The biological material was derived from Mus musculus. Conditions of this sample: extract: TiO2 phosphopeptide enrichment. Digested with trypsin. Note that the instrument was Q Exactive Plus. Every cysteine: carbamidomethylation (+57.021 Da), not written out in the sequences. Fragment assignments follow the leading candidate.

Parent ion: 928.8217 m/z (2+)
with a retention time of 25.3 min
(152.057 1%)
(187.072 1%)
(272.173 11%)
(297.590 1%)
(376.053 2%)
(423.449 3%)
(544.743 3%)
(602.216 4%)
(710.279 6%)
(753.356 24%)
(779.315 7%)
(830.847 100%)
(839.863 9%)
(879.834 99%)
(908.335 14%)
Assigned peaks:
* 187.072 = b2
* 272.173 = y2
* 710.279 = b6
* 753.356 = y7-H3PO4
* 879.834 = parent-H3PO4(2+)
* 908.335 = b8-H3PO4
Likeliest peptide: GEEQEHS[Phospho]EPEEGS[Phospho]PR
ID confidence: 90%
PTMs: phosphorylation on S7 and phosphorylation on S13; Theoretical neutral mass: 1855.6299 Da; Error: -0.6 ppm; Explained intensity: 54%; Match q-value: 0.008; Residues whose order the peaks leave open: G1-E2, E3-H6, S7-S13, P14-R15